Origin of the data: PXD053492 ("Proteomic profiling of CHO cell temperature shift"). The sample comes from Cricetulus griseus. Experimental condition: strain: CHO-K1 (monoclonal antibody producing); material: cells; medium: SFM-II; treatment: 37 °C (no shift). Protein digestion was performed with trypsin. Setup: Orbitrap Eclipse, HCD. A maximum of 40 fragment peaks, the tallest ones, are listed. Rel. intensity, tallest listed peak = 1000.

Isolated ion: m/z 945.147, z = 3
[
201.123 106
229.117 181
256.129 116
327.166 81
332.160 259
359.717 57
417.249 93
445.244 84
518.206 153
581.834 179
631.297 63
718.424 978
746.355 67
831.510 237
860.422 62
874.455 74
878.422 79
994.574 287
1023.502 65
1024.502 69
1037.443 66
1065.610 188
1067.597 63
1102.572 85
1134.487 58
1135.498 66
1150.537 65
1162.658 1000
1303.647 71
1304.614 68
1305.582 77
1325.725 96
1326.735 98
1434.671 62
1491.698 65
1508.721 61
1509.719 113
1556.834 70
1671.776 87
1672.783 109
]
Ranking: {"LDSSDIYNELKETYPAYLPLYVAR": "90%"}
Modifications: none
Formula: C131H197N29O41
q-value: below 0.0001
Observed mass: 2832.419 Da
Matched peaks:
201.123 → a2
229.117 → b2
332.160 → int. YPA
359.717 → y6^2
445.244 → int. PAYL
518.206 → b5
581.834 → y10^2
631.297 → b6
718.424 → y6
746.355 → b13-NH3^2
831.510 → y7
994.574 → y8
1037.443 → b9
1065.610 → y9
1150.537 → b10
1162.658 → y10
1325.725 → y11
1326.735 → y11 13C
1491.698 → b13-NH3
1508.721 → b13
1671.776 → b14
1672.783 → b14 13C